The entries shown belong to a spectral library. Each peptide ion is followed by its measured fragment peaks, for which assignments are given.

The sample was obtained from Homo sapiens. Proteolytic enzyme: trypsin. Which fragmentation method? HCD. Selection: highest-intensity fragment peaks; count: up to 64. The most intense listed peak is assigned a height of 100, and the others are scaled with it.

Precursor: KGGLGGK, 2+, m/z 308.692
54.25;1
70.03;1
70.07;3
72.08;8
84.05;2
84.08;1
84.08;100 = K-NH3 immonium
85.07;3
86.10;8 = L/I immonium
87.06;2
88.04;2
101.07;1
101.11;4 = a(1)
102.09;3
110.07;2
112.09;2
115.09;1
129.10;36 = y(1)-H2O
130.09;4 = y(1)-NH3
141.07;8
141.10;1
147.11;9 = y(1)
158.09;5
159.08;2
169.06;9
175.12;11
186.09;22
186.12;7 = b(2)
187.11;1 = y(2)-NH3
193.94;1
197.17;10
204.13;14 = y(2)
214.12;2
216.13;1 = y(5)^2
224.18;1
225.16;1
229.13;4
240.14;6
243.14;1
246.16;23
252.14;3
256.13;3
257.16;1
261.16;1 = y(3)
275.17;9
285.16;1 = internal-GGLG
290.86;3
290.91;1
291.67;1
297.16;4
300.18;15 = p-NH3^2
325.15;2
332.19;25
340.16;2
357.19;4
358.18;1
375.20;25
430.24;1
431.26;11 = y(5)
447.25;1
488.28;34 = y(6)
498.27;4
528.28;6
545.31;4
Est. probability: 95%

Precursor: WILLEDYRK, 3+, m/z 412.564
86.10;100 = L/I immonium
88.04;13 = D immonium
102.06;11 = E immonium
110.07;5
119.05;16
120.08;59
129.10;30 = y(1)-H2O
130.07;5
130.09;6 = y(1)-NH3
132.08;9
136.06;6
136.08;5 = Y immonium
147.11;13 = y(1)
149.11;5
159.09;18 = W immonium
163.10;5
170.06;24
175.12;6
199.18;17
200.15;4
201.12;8
226.12;7
227.18;6
228.15;31
233.16;5
233.64;7 = y(3)^2
244.13;6
244.17;8
249.12;4
255.15;7
261.16;24
272.18;7 = a(2)
277.12;6
288.03;6
325.20;6
338.18;5
356.77;7
358.79;5
368.77;8
370.92;4
372.19;14
384.02;10
385.78;5
386.78;22
389.78;4
390.20;9
394.79;44
402.78;10
403.79;13
404.79;17
426.21;5
429.77;5
430.77;17
444.27;8
466.28;13 = y(3)
472.27;19
515.31;5
537.27;24
581.30;8 = y(4)
587.29;62
650.36;6
700.38;5
710.35;12 = y(5)
823.43;10 = y(6)
Est. probability: 99%